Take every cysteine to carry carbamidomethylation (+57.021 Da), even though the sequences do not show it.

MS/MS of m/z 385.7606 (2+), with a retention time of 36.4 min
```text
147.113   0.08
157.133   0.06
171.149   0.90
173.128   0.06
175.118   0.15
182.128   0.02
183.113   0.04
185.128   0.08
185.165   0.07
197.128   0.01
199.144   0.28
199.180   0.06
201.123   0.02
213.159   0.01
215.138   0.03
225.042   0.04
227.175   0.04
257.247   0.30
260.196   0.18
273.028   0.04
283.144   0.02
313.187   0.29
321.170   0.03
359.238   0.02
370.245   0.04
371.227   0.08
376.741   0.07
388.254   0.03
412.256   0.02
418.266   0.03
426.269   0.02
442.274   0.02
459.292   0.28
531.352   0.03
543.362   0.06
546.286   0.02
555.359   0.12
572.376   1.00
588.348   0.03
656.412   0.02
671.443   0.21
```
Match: VVLAQLK [confident]
Modified residues: none; Chemical formula: C36H67N9O9; Theoretical neutral mass: 769.5062 Da; Precursor mass error: +0.6 ppm; Matched intensity: 74%; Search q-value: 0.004; Observed mass: 769.507 Da
Assignments:
```text
147.113   0.08 y1+
157.133   0.06 LA-CO internal
171.149   0.90 a2+
173.128   0.06 none
175.118   0.15 none
182.128   0.02 none
183.113   0.04 none
185.128   0.08 LA internal
185.165   0.07 VL-CO internal
197.128   0.01 none
199.144   0.28 b2+
199.180   0.06 none
201.123   0.02 none
213.159   0.01 VL internal
215.138   0.03 none
225.042   0.04 none
227.175   0.04 none
257.247   0.30 none
260.196   0.18 y2+
273.028   0.04 none
283.144   0.02 none
313.187   0.29 LAQ internal
321.170   0.03 none
359.238   0.02 none
370.245   0.04 y3-H2O+
371.227   0.08 y3-NH3+
376.741   0.07 none
388.254   0.03 y3+
412.256   0.02 VLAQ internal
418.266   0.03 none
426.269   0.02 LAQL internal
442.274   0.02 none
459.292   0.28 y4+
531.352   0.03 none
543.362   0.06 none
546.286   0.02 none
555.359   0.12 none
572.376   1.00 y5+
588.348   0.03 none
656.412   0.02 none
671.443   0.21 y6+
```

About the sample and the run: The sample: extract: SP3 protein extraction, tryptic peptides. Protease: trypsin. Instrument | Q Exactive.